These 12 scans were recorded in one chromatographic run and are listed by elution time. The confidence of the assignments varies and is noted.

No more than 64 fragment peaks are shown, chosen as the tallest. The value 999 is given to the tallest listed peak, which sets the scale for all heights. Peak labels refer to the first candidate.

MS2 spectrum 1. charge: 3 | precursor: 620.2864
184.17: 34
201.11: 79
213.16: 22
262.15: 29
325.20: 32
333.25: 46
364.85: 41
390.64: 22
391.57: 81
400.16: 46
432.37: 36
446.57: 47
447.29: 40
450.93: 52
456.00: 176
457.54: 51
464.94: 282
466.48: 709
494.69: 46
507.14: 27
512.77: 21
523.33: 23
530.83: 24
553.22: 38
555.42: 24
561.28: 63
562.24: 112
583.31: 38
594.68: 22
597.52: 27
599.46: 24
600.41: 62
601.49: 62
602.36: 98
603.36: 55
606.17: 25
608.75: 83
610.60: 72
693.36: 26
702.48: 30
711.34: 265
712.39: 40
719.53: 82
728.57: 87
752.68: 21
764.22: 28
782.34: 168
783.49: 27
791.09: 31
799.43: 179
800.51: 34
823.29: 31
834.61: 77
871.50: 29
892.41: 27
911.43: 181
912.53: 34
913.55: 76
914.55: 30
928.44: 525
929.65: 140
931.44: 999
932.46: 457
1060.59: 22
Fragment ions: {"y2 +DK": 262.15, "y3 +A": 333.25, "y4 +V": 432.37, "y5 +E": 561.28, "y7 +GT": 719.53, "y8 +D": 834.61, "y9 +P": 931.44, "y9++": 466.48, "y10 +E": 1060.59, "y10++": 530.83, "b4": 600.41, "b5 +Q": 728.57, "b7 +AE": 928.44, "b7++": 464.94, "b10++ +PDG": 599.46, "b2-NH3": 325.20, "b4-NH3": 583.31, "b5-NH3": 711.34, "b6-NH3": 782.34, "b7-NH3": 911.43, "b7-H2O++": 456.00, "b9-H2O++ or b9-NH3++": 562.24, "b6 or b14++": 799.43, "b5-NH3 iso1": 712.39, "b6-NH3 iso1": 783.49, "b7-NH3 iso1": 912.53, "y9 iso1": 932.46}
Best match: [Carbamidomethyl]-QREEQAEPDGTEVADK (prob. 50%); QRE[Carbamidomethyl]EQAEPDGTEVADK (prob. 5%); QREE[Carbamidomethyl]QAEPDGTEVADK (prob. 5%); anything else (prob. 40%)

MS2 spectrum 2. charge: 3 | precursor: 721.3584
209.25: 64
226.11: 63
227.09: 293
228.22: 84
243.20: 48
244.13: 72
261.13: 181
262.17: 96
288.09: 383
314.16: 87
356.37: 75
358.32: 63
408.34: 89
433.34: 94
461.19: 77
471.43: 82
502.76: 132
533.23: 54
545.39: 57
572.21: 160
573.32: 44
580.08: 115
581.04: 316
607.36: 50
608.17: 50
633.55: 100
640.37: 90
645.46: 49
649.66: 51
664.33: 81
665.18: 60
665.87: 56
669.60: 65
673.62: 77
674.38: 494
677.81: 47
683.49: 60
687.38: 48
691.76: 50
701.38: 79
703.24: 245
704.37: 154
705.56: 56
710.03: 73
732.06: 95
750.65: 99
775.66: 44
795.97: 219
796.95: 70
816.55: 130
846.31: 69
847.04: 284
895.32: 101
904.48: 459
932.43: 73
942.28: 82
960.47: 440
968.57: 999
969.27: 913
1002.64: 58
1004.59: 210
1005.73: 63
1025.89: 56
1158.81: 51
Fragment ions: {"y9": 1004.59, "y9++": 502.76, "y10++ +R": 581.04, "y13++ +EDW": 795.97, "y16++ +EDT": 968.57, "b2 +LI": 227.09, "b3 +E": 356.37, "b5 +DT": 572.21, "b6 +E": 701.38, "b7 +D": 816.55, "b8 +W": 1002.64, "b9++ +R": 580.08, "y2-H2O": 244.13, "b2-H2O": 209.25, "b4 or b11+++": 471.43, "b5 iso1": 573.32, "y9 iso1": 1005.73}
Best match: LIEDTEDWRPRTGTTQ[Deamidated]SR (prob. 90%)

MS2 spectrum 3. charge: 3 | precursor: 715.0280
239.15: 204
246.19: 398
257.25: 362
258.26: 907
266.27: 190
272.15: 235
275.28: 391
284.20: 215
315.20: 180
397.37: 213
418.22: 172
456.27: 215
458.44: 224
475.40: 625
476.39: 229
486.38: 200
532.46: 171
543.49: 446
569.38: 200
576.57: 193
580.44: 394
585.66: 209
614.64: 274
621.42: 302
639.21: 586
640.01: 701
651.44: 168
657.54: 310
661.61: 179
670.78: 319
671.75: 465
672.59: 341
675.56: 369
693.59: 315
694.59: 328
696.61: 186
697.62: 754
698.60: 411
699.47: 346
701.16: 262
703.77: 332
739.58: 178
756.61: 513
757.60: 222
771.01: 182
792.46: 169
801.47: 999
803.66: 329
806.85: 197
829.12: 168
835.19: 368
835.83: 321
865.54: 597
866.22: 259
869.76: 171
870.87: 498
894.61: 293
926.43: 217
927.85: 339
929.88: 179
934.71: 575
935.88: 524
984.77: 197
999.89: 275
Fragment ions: {"y2 +QK": 275.28, "y4 +AE": 475.40, "y6 +AE": 675.56, "y7 +Q": 803.66, "y10++ +RAE": 580.44, "y12++ +LD": 694.59, "y15++ +ENV": 865.54, "y16++ +K": 929.88, "b4": 543.49, "b5 +N": 657.54, "b6 +V": 756.61, "b7 +L": 869.76, "b8 +D": 984.77, "b14++": 835.19, "b15++ +A": 870.87, "y4-NH3": 458.44, "b3-NH3": 397.37, "b6-NH3": 739.58, "a2": 258.26, "y4 iso1": 476.39, "b6 iso1": 757.60}
Best match: [Carbamidomethyl]-LDKENVLDRAEQAEAEQK (prob. 60%); LDK[Carbamidomethyl]ENVLDRAEQAEAEQK (prob. 5%); anything else (prob. 35%)

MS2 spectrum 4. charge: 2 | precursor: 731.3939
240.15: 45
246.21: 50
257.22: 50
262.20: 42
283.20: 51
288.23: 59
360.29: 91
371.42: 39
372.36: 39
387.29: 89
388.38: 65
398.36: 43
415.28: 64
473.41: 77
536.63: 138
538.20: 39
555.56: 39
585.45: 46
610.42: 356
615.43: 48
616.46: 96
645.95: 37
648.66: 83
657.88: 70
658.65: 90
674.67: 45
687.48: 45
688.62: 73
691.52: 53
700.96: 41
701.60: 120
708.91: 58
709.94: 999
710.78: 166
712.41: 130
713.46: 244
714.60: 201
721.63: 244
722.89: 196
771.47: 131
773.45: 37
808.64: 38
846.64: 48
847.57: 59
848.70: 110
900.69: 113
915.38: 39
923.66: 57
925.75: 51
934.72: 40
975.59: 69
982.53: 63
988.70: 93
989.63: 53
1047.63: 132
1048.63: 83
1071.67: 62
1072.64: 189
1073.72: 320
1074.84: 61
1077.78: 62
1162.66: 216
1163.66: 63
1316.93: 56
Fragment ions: {"y2 +AR": 246.21, "y3 +N": 360.29, "y4 +L": 473.41, "y7 +LNA": 771.47, "y9 +FE": 1047.63, "y10 +D": 1162.66, "y11++ +K": 645.95, "b3 +K[Carbamyl]KD": 415.28, "b5 +FE": 691.52, "b8 +LNA": 989.63, "b2-NH3": 283.20, "b3-NH3": 398.36, "a3": 387.29, "y8 or b7-H2O": 900.69, "y9 iso1": 1048.63, "y10 iso1": 1163.66}
Best match: K[Carbamyl]KDFELNALNAR (prob. 50%); [Carbamyl]-KKDFELNALNAR (prob. 30%); KK[Carbamyl]DFELNALNAR (prob. 5%)

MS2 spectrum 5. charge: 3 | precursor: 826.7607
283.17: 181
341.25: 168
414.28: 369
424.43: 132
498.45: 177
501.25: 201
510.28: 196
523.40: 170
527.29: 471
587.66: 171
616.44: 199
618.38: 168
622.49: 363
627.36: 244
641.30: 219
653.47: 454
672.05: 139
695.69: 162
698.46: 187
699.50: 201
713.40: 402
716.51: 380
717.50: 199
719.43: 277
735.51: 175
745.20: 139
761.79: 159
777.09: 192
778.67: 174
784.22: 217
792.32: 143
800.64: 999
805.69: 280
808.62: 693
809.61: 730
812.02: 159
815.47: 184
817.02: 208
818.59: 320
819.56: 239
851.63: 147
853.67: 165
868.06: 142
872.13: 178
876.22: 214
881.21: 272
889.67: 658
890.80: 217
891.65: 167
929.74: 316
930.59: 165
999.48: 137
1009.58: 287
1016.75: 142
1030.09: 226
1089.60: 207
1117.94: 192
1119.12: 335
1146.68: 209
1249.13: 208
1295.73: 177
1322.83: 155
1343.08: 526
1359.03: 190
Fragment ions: -
Best match: no reliable match

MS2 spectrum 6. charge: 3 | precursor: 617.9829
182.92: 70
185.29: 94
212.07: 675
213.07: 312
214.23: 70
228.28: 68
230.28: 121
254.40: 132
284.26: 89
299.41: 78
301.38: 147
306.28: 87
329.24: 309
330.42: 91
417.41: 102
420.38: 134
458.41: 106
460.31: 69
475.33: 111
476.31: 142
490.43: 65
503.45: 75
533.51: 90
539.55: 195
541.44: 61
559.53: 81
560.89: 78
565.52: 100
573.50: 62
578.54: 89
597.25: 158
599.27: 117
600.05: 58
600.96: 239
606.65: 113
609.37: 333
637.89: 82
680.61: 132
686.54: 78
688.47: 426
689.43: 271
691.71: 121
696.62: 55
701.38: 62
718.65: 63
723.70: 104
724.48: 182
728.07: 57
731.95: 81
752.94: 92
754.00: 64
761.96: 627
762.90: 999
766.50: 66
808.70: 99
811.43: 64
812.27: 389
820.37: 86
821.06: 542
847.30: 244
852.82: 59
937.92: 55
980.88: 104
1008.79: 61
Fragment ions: {"y11++": 597.25, "y14+++ +AGG": 460.31, "y17++ +EGG": 811.43, "y18++ +A": 847.30, "b3 +SAA": 230.28, "b14++": 599.27, "b3-H2O": 212.07}
Best match: SAAEGGAGGGRRAVTHPSGR via the M+1 peak (prob. 60%); GTAVFTC[Carbamidomethyl]DIAKDTPNIK via the M+1 peak (prob. 20%); anything else (prob. 20%)

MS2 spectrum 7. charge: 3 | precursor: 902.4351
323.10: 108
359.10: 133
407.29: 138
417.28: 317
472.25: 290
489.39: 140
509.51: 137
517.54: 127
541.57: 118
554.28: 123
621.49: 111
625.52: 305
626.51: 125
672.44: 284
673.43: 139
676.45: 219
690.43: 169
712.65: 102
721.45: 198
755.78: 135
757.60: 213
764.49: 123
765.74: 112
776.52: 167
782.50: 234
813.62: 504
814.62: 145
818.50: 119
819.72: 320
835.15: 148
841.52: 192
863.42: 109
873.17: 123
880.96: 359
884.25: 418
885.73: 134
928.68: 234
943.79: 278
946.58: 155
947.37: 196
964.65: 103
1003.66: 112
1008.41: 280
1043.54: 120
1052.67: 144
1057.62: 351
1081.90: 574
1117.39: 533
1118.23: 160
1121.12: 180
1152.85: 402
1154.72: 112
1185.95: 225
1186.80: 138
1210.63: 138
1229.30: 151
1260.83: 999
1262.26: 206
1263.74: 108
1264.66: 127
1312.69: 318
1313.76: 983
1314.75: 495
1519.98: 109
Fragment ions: {"y3 +LER": 417.28, "y4 +H": 554.28, "y5 +A": 625.52, "y6 +S": 712.65, "y7 +T": 813.62, "y7++": 407.29, "y8 +D": 928.68, "y9 +Q[Deamidated]": 1057.62, "y18++": 1081.90, "y19++ +A": 1117.39, "y20++ +A": 1152.85, "y21++ +D": 1210.63, "y22+++ +T": 841.52, "b5": 472.25, "b7 +AM[Oxidation]": 690.43, "b12": 1263.74, "b14 +KK": 1519.98, "b17++ +EQ[Deamidated]D": 947.37, "b7-H2O": 672.44, "y5 iso1": 626.51, "b7-H2O iso1": 673.43, "y7 iso1": 814.62}
Best match: AITDAAM[Oxidation]MAEELKKEQ[Deamidated]DTSAHLER (prob. 80%); AITDAAM[Oxidation]MAEELKKEQDTSAHLER via the M+1 peak (prob. 10%)

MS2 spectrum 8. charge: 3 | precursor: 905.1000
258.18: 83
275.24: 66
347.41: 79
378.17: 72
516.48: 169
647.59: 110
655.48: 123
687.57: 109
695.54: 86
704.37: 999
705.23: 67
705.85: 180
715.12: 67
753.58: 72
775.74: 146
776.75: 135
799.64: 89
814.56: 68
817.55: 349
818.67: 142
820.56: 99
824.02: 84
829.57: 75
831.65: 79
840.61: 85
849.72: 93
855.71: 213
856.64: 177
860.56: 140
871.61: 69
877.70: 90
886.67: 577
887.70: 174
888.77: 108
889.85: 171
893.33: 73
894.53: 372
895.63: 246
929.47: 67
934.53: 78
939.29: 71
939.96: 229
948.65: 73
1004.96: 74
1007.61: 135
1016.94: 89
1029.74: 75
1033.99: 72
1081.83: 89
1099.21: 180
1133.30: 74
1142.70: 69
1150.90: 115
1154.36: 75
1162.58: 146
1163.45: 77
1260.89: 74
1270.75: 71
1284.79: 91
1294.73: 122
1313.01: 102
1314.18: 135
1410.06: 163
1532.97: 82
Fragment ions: {"y2 +QK": 275.24, "y4 +QL": 516.48, "y5 +M": 647.59, "y6 +G": 704.37, "y7 +L": 817.55, "y11": 1260.89, "y12++ +E": 695.54, "b16++": 948.65, "b17++ +L": 1004.96, "b19++ +GM": 1099.21, "y2-NH3": 258.18, "y7-H2O": 799.64, "y8-NH3": 871.61, "a3": 378.17, "y6 iso1": 705.23, "y7 iso1": 818.67}
Best match: EFEM[Oxidation]SNLQSKIEDEQALGMQLQK via the M+1 peak (prob. 40%); EFEM[Oxidation]SN[Deamidated]LQSKIEDEQALGMQLQK (prob. 30%); EFEM[Oxidation]SNLQ[Deamidated]SKIEDEQALGMQLQK (prob. 10%); anything else (prob. 20%)

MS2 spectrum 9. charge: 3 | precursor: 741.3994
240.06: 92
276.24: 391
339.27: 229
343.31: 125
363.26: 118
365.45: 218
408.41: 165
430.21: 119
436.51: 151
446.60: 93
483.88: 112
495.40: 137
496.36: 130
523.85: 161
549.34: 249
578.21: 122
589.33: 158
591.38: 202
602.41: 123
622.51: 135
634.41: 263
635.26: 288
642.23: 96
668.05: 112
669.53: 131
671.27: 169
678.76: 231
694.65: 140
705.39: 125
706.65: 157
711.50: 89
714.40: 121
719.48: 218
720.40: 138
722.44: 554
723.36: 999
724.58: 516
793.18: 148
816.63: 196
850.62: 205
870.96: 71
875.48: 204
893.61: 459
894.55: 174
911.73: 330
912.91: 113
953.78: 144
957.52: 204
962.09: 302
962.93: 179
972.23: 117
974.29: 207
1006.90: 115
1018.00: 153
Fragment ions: {"y2 +TR": 276.24, "y4 +WE": 591.38, "y13++": 793.18, "y15++ +SN": 893.61, "y16++ +H": 962.09}
Best match: AVQHSNVVINLIGREWETR via the M+1 peak (prob. 50%); AVQHSNVVIN[Deamidated]LIGREWETR (prob. 30%); AVQHSN[Deamidated]VVINLIGREWETR (prob. 10%); anything else (prob. 10%)

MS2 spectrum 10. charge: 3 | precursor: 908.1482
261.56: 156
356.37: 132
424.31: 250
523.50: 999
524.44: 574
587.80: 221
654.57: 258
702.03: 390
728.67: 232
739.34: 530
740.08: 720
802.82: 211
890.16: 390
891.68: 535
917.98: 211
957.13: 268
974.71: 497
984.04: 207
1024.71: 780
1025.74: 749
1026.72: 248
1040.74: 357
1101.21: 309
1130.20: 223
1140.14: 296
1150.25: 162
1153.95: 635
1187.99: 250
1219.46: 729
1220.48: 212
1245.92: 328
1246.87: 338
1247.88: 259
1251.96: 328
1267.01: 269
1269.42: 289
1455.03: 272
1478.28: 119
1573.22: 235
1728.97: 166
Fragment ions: {"y2 +NK": 261.56, "y3 +Y": 424.31, "y4 +V": 523.50, "y6 +TD": 739.34, "y9 +DGL": 1024.71, "y11 +VK": 1251.96, "y16++": 917.98, "y23++": 1269.42, "b12": 1245.92, "b22++": 1150.25, "y8-H2O": 891.68, "b14-NH3": 1455.03, "a4": 356.37}
Best match: [Carbamidomethyl]-GATPYGGVKLEDLIVKDGLTDVYNK (prob. 30%); GATPYGGVK[Carbamidomethyl]LEDLIVKDGLTDVYNK (prob. 5%); anything else (prob. 65%)

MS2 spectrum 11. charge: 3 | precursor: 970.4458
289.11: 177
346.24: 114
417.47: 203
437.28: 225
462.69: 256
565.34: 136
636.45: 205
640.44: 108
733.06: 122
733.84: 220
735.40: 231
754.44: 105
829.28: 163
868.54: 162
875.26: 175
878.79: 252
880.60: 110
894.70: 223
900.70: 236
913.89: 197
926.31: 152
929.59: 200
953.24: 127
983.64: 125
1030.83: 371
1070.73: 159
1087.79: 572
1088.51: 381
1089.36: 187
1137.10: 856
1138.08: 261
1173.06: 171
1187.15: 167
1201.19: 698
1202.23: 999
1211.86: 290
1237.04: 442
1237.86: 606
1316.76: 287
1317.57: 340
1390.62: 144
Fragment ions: {"y11++": 640.44, "y17++": 1030.83, "y18++ +D": 1087.79, "y20++ +AV": 1173.06, "y22++ +AG": 1237.04, "y23++ +C[Carbamidomethyl]": 1317.57, "y23+++": 878.79, "b3 +YLC[Carbamidomethyl]": 437.28, "b5 +AG": 565.34, "b6 +A": 636.45, "b7 +V": 735.40}
Best match: YLC[Carbamidomethyl]AGAVDFYNNLENFN[Deamidated]VDKEAGER (prob. 35%); YLC[Carbamidomethyl]AGAVDFYNNLEN[Deamidated]FNVDKEAGER (prob. 30%); YLC[Carbamidomethyl]AGAVDFYN[Deamidated]NLENFNVDKEAGER (prob. 10%); YLC[Carbamidomethyl]AGAVDFYNN[Deamidated]LENFNVDKEAGER (prob. 5%); anything else (prob. 20%)

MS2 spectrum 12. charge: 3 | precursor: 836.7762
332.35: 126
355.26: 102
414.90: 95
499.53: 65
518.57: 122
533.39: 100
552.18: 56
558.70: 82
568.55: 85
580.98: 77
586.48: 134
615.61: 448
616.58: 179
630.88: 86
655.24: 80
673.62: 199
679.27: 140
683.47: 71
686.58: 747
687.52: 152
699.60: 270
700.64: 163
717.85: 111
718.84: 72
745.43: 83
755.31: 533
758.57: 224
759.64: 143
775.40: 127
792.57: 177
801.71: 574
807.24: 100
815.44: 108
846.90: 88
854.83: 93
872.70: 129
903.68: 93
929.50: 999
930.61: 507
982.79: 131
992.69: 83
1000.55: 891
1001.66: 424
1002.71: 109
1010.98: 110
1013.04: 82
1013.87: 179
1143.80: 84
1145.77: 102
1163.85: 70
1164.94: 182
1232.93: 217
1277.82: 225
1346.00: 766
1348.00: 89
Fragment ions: {"y3 +KGK": 332.35, "y5 +AD": 518.57, "y6 +P": 615.61, "y7 +A": 686.58, "y8 +D": 801.71, "y9 +A": 872.70, "y10 +G": 929.50, "y11 +A": 1000.55, "y12 +Y": 1163.85, "y13 +N": 1277.82, "y15+++ +FA": 499.53, "b5": 586.48, "b6 +L": 699.60, "b9 +SNL": 1013.87, "b10++ +F": 580.98, "b12 +AN": 1346.00, "b12++": 673.62, "b13++ +Y": 755.31, "b16++ +AGA": 854.83, "y11-H2O": 982.79, "b5-H2O": 568.55, "b10-NH3": 1143.80, "y7 iso1": 687.52, "y10 iso1": 930.61, "y11 iso1": 1001.66}
Best match: [Carbamidomethyl]-SSLKLLSNLFANYAGADAPADKGK (prob. 60%); SSLK[Carbamidomethyl]LLSNLFANYAGADAPADKGK (prob. 10%); anything else (prob. 30%)

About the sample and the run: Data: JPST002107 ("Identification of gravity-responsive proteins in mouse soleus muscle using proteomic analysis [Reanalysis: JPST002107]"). The sample under study is from Mus musculus. Protein digestion was performed with trypsin. Instrument = LTQ Orbitrap Elite; fragmentation = CID. Fragment m/z values are accurate only to about 0.5.